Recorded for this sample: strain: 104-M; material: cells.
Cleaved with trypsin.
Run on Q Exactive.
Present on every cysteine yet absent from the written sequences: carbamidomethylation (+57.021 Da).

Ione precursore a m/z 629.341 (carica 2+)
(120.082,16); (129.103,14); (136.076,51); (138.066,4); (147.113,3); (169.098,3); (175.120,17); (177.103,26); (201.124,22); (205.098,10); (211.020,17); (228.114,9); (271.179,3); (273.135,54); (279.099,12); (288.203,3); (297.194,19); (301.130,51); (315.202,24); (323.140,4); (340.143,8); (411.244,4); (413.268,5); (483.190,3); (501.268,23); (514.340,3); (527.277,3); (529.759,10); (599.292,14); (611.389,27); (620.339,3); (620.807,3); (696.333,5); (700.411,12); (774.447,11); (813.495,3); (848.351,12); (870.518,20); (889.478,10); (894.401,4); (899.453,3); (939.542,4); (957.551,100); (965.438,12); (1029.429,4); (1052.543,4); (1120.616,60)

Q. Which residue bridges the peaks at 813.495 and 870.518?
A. The interval measures 57.023 and matches glycine (G), residue mass 57.021.

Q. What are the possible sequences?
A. HYSGINQVIAR
Confidence: near certain, 98%

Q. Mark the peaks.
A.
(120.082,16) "?"; (129.103,14) "?"; (136.076,51) "imm(Y)"; (138.066,4) "?"; (147.113,3) "?"; (169.098,3) "?"; (175.120,17) "y1"; (177.103,26) "?"; (201.124,22) "?"; (205.098,10) "?"; (211.020,17) "?"; (228.114,9) "?"; (271.179,3) "?"; (273.135,54) "a2"; (279.099,12) "?"; (288.203,3) "?"; (297.194,19) "?"; (301.130,51) "b2"; (315.202,24) "?"; (323.140,4) "?"; (340.143,8) "?"; (411.244,4) "?"; (413.268,5) "?"; (483.190,3) "?"; (501.268,23) "?"; (514.340,3) "?"; (527.277,3) "?"; (529.759,10) "?"; (599.292,14) "?"; (611.389,27) "?"; (620.339,3) "precursor-H2O 2+"; (620.807,3) "?"; (696.333,5) "?"; (700.411,12) "y6"; (774.447,11) "?"; (813.495,3) "y7"; (848.351,12) "?"; (870.518,20) "y8"; (889.478,10) "?"; (894.401,4) "?"; (899.453,3) "?"; (939.542,4) "y9-H2O"; (957.551,100) "y9"; (965.438,12) "?"; (1029.429,4) "?"; (1052.543,4) "?"; (1120.616,60) "y10"
Likely also present: GFYDYPAKPAK (2+, m/z 628.82): y1 147.113; b2 205.098; y3 315.202; b4 483.190; y6 611.389; y8 889.478; y9 1052.543